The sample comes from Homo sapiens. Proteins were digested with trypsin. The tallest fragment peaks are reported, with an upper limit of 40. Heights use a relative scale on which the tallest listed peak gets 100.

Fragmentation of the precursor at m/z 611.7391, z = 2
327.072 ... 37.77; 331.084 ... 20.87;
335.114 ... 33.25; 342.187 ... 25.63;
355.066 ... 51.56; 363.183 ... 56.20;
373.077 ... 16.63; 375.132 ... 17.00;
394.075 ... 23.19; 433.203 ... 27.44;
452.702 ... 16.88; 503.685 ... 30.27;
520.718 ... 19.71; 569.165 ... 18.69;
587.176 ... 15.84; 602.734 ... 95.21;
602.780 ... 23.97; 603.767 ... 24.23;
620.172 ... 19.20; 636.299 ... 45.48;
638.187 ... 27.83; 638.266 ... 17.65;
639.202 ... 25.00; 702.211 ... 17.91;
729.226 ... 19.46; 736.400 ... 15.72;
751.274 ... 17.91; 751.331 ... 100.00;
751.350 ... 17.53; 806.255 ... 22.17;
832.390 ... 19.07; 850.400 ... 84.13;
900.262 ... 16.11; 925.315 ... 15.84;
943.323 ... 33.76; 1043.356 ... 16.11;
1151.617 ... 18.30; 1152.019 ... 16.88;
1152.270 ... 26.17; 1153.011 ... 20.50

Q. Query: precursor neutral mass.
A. 1221.464 Da, i.e. (m/z − 1.00728) × 2.

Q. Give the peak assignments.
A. 355.066 b2-H2O; 363.183 y3; 373.077 b2; 375.132 int(VDC[+57.0215]); 569.165 b4-H2O; 587.176 b4; 602.734 parent-H2O^2; 636.299 y5; 751.331 y6; 832.390 y7-H2O; 850.400 y7; 943.323 b7-H2O

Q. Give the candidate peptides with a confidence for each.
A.
  EY[+79.9663]VDC[+57.0215]LTDK | 0.99

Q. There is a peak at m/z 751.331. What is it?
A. Ion y6 is the peak at m/z 751.331: the last 6 residues (DCLTDK), charge 1+.

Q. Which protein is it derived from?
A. Interferon-related developmental regulator 2 (IFRD2, Q12894), residues 79 to 87.